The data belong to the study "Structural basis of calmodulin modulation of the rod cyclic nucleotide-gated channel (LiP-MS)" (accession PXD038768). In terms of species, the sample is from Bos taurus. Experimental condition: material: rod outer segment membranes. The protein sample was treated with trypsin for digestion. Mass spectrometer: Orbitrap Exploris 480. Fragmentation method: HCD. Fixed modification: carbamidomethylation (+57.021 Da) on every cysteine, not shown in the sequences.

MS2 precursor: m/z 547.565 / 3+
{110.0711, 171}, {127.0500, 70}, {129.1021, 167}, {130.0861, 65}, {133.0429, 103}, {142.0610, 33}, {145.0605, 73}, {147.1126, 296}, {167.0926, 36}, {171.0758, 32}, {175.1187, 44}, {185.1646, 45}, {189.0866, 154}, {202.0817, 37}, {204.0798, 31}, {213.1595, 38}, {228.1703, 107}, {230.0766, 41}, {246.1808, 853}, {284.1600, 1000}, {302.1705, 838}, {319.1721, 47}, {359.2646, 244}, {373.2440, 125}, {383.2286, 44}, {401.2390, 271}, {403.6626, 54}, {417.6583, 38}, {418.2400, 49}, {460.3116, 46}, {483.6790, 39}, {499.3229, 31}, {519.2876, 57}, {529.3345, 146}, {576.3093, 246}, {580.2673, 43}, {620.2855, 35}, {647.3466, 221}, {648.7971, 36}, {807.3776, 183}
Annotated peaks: nothing assigned
Call: unknown